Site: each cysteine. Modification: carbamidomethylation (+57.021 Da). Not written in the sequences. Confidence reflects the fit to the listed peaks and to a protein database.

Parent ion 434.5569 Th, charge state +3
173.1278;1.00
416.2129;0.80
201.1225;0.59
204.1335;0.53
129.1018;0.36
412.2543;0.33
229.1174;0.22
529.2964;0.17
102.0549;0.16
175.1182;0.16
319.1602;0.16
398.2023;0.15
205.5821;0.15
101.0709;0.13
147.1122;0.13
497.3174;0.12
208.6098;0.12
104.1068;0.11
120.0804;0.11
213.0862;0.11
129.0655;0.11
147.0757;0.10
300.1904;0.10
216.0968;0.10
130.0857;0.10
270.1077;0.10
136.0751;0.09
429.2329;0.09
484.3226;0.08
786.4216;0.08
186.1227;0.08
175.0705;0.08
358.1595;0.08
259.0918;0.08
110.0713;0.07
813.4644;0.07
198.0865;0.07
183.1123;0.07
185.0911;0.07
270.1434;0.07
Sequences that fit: {"SLVEESQLPDGK": "confident"}
PTMs: none | Molecular formula: C55H92N14O22 | Monoisotopic mass: 1300.6511 Da | Precursor error: -1.7 ppm | Explained intensity: 76% | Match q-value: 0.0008 | Measured neutral mass: 1300.649 Da | Stretches of unproven order: S1-L2, E5-Q7
Ions assigned:
173.1278;1.00 [a2]
416.2129;0.80 [y4]
201.1225;0.59 [b2]
204.1335;0.53 [y2]
129.1018;0.36 [y1-H2O]
412.2543;0.33 [n/a]
229.1174;0.22 [VE internal]
529.2964;0.17 [y5]
102.0549;0.16 [immonium E]
175.1182;0.16 [n/a]
319.1602;0.16 [y3]
398.2023;0.15 [y4-H2O]
205.5821;0.15 [n/a]
101.0709;0.13 [immonium Q]
147.1122;0.13 [y1]
497.3174;0.12 [n/a]
208.6098;0.12 [y4^2+]
104.1068;0.11 [n/a]
120.0804;0.11 [n/a]
213.0862;0.11 [PD internal]
129.0655;0.11 [n/a]
147.0757;0.10 [n/a]
300.1904;0.10 [b3]
216.0968;0.10 [SQ internal]
130.0857;0.10 [y1-NH3]
270.1077;0.10 [PDG internal]
136.0751;0.09 [n/a]
429.2329;0.09 [b4]
484.3226;0.08 [n/a]
786.4216;0.08 [n/a]
186.1227;0.08 [y2-H2O]
175.0705;0.08 [n/a]
358.1595;0.08 [VEE internal]
259.0918;0.08 [EE internal]
110.0713;0.07 [n/a]
813.4644;0.07 [n/a]
198.0865;0.07 [SQ-H2O internal]
183.1123;0.07 [b2-H2O]
185.0911;0.07 [PD-CO internal]
270.1434;0.07 [n/a]

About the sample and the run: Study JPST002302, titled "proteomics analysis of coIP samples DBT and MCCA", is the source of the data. Species: Mus musculus. Sample conditions: genotype: wild type; treatment: anti-MCCA antibody pull-down. Proteolysis was carried out with trypsin. Acquired on Q Exactive with HCD.